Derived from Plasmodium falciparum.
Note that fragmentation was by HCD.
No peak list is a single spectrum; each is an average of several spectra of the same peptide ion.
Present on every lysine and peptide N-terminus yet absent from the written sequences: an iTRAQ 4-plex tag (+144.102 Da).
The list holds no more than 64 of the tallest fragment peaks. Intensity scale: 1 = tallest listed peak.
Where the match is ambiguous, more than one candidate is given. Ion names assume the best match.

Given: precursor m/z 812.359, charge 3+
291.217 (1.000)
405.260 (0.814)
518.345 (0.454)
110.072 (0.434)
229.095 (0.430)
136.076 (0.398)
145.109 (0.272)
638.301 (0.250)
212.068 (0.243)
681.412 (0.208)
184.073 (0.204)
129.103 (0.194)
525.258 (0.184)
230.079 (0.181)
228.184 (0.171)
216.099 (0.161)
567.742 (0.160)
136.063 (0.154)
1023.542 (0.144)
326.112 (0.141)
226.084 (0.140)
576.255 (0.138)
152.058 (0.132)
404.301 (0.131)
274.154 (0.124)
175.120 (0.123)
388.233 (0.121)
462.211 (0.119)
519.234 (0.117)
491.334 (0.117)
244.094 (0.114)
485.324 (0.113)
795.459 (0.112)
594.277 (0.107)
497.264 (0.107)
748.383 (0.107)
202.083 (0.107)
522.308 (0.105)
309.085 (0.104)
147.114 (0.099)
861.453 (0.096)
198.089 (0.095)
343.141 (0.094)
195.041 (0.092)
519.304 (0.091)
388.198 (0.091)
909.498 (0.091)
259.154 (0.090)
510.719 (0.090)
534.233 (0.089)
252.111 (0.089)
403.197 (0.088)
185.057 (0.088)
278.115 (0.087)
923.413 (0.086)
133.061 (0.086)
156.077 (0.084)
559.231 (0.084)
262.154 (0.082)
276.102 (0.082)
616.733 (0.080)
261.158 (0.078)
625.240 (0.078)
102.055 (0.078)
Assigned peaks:
291.217 → y1
405.260 → y2
518.345 → y3
681.412 → y4
795.459 → y5
909.498 → y6
1023.542 → y7
274.154 → b1
388.198 → b2
525.258 → b3
625.240 → b9^2
388.233 → y2-NH3
594.277 → b4-H3PO4
923.413 → b7-H3PO4
462.211 → b7-H3PO4^2
519.234 → b8-H3PO4^2
576.255 → b9-H3PO4^2
616.733 → b9-NH3^2
497.264 → a3
198.089 → internal TN-H2O
216.099 → internal TN
229.095 → internal NN
252.111 → internal NH
278.115 → internal NY
343.141 → internal NNN
102.055 → imm(E)
110.072 → imm(H)
136.076 → imm(Y)
145.109 → cleaved tag
Putative peptide: ENHS[Phospho]TNNNNYNNNYINK
How sure: 80%
Alternative assignments: ENHST[Phospho]NNNNYNNNYINK 20%
Localization is not certain.